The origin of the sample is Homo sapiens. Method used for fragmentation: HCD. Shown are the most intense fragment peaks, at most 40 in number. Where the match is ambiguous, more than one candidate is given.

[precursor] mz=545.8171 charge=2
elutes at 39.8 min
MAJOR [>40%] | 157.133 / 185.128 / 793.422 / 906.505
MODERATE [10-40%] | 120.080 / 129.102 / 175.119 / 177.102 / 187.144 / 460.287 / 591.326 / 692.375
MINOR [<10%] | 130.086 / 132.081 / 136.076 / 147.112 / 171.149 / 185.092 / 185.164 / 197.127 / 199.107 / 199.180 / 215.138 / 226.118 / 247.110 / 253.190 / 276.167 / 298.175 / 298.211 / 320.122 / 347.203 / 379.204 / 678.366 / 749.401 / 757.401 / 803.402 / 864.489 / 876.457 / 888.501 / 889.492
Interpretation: AILTTMLATR, very high
PTMs: none; Calculated monoisotopic mass: 1089.6216 Da; Precursor mass error: -1.8 ppm; Share of listed intensity explained: 73%; Neutral mass: 1089.620 Da; Residues whose order the peaks leave open: A1-I2
Peak assignments: 157.13 is a2, 175.12 is y1, 185.13 is b2, 187.14 is int(LT-CO), 197.13 is int(LT-H2O), 215.14 is int(LT), 276.17 is y2, 298.21 is b3, 347.20 is y3, 460.29 is y4, 591.33 is y5, 692.38 is y6, 793.42 is y7, 888.50 is y8-H2O, 906.51 is y8